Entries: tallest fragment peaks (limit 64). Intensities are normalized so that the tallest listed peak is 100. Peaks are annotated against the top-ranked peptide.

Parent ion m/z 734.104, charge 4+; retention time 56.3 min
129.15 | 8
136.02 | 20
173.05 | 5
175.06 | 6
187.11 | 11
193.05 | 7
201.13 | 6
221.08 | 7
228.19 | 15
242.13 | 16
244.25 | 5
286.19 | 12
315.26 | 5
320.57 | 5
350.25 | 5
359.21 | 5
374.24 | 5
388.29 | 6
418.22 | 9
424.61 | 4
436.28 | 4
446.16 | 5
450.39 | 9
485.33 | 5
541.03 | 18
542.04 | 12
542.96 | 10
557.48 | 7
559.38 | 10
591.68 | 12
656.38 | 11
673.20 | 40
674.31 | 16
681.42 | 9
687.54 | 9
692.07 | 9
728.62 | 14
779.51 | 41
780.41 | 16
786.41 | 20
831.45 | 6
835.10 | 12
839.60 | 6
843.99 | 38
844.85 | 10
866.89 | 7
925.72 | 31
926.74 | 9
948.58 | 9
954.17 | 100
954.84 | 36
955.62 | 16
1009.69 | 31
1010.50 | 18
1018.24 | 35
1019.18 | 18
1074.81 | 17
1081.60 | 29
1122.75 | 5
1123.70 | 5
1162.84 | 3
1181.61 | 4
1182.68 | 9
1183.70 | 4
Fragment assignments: 175.06 = y1 +R; 374.24 = y3 +KA; 779.51 = y14++; 843.99 = y15++ +E; 925.72 = y16++ +Y; 954.17 = y17++ +G; 1018.24 = y18++ +Q; 1074.81 = y19++ +L; 315.26 = b3 +VQS; 673.20 = b7; 786.41 = b8 +I; 450.39 = b9++ +L; 835.10 = y15-H2O++; 656.38 = b7-NH3; 228.19 = b2 or y2-H2O; 136.02 = Imm-Y; 674.31 = b7 13C
Best candidate: VQSGMGLILQGYESGSEEEGEIHEKAR
How sure: highly likely, 90%
Other contenders: none close
Elemental formula: C123H197N35O46S; Calculated mass: 2932.3873 Da; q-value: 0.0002; Measured neutral mass: 2932.387 Da; Order not shown by the fragments: V1-S3, G4-L7, S14-E24, K25-A26

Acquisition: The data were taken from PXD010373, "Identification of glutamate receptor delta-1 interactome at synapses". Species of origin: Mus musculus. Sample details: strain: Swiss; material: brain synaptic membrane fraction; time: postnatal day 15; extract: immunoprecipitation, on-bead tryptic digest. The proteins underwent trypsin digestion. Mass spectrometer: Orbitrap Fusion Lumos. Fragmentation method: HCD. Expect fragment mass errors of up to 0.5 m/z.